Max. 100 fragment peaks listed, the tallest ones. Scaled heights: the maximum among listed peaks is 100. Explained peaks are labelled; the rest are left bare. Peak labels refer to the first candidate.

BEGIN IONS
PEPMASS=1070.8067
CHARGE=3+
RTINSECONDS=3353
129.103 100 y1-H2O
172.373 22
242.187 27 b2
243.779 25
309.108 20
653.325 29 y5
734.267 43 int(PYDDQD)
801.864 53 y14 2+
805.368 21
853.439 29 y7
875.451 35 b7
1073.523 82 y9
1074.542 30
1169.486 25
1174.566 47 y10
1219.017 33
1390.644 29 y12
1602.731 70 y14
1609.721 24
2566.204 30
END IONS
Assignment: LKPNQM(ox)FPYDDQDPDDTTGYTVDEYVK 90%
Modified residues: oxidation on M6
Mass error: -1.3 ppm
Bond coverage: 8 of 26
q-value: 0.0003
From protein: DNA, SC012 (AO090012000067, Q2UDR2)

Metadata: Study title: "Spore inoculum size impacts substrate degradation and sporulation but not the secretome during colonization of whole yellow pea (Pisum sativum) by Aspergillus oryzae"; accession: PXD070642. The study covers Lathyrus oleraceus and Aspergillus oryzae RIB40. Experimental condition: material: aqueous extract of colonized pea; time: 7 days; medium: whole yellow pea (solid-state fermentation). Digestion protease: trypsin. Instrument used: Orbitrap Exploris 480.